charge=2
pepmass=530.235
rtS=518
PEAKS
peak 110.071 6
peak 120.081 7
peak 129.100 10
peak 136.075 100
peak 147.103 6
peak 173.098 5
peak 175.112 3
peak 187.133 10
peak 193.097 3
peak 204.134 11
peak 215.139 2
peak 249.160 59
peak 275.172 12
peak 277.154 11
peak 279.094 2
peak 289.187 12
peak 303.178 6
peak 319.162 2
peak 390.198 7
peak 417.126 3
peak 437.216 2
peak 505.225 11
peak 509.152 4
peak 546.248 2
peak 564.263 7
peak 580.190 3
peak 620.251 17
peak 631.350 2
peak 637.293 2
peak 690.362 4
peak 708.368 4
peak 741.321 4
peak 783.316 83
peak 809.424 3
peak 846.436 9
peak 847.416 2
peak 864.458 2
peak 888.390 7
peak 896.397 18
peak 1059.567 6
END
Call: YLYDDDAGK - confident, 99%
Formula: C47H66N10O18; Theoretical neutral mass: 1058.4557 Da; Bond coverage: 7 of 8; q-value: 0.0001; Precursor neutral mass: 1058.455 Da; Order not fixed by the main ion series: G8-K9
Annotated peaks: 204.13 -> y(2), 275.17 -> y(3), 390.20 -> y(4), 505.23 -> y(5), 620.25 -> y(6), 783.32 -> y(7), 896.40 -> y(8), 277.15 -> b(2), 249.16 -> a(2), 417.13 -> int DDDA, 509.15 -> int YDDD, 136.08 -> imm(Y)

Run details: Digestion of the proteins employed trypsin.